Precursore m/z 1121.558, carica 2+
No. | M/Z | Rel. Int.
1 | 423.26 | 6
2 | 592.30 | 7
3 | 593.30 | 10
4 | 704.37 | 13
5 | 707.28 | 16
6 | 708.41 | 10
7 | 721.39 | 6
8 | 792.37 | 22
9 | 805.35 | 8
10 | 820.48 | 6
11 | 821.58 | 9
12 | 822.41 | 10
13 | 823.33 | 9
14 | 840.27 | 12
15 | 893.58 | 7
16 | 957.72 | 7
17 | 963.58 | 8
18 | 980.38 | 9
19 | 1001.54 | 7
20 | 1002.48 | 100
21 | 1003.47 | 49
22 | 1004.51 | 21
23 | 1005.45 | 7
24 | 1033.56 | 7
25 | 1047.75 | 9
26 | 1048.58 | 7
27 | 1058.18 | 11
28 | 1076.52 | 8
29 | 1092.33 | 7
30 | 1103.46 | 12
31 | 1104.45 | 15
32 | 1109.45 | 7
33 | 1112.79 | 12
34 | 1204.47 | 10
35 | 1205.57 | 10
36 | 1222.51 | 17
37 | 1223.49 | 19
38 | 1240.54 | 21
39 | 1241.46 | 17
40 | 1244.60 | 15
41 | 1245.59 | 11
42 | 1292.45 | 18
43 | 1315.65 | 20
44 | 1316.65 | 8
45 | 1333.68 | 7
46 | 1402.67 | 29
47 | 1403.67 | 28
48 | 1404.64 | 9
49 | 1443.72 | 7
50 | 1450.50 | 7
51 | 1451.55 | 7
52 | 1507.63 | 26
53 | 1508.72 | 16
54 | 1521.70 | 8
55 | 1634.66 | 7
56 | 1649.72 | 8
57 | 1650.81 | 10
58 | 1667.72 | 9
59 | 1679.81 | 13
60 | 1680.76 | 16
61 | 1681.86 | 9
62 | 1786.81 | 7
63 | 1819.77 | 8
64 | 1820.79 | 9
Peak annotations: {"y3": 423.26, "y5": 593.30, "y6": 721.39, "y7": 792.37, "y9": 1002.48, "y11": 1244.60, "y12": 1315.65, "y13": 1402.67, "y15": 1679.81, "b7": 840.27, "b11": 1240.54, "b13": 1450.50, "b14": 1521.70, "b15": 1649.72, "b17": 1819.77, "y6-NH3": 704.37, "b7-H2O": 822.41, "b9-H2O": 980.38, "b10-H2O": 1109.45, "b11-H2O": 1222.51, "b11-NH3": 1223.49, "precursor-H2O^2": 1112.79, "y9 M+1": 1003.47, "b11 M+1": 1241.46, "y11 M+1": 1245.59, "y12 M+1": 1316.65, "y13 M+1": 1403.67, "b13 M+1": 1451.55, "b15 M+1": 1650.81, "y15 M+1": 1680.76, "b17 M+1": 1820.79}
ID: STC[Carbamidomethyl]TINYSAELPLAQGIKFE
Est. probability: 99%
PTMs: carbamidomethylation on C3; Formula: C99H156N24O33S; Calculated mass: 2241.0987 Da; Backbone bonds with an ion: 9 of 19; Residues whose order the peaks leave open: S1-I5, N6-Y7, E10-L11, P12-L13, G16-I17, K18-E20

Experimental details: This one is from Magallana gigas. Sample conditions: material: gill mitochondria; extract: phosphoprotein-enriched mitochondrial proteins. Peptides were produced with trypsin as the protease. The fragment scans are low resolution (about ±0.5 m/z).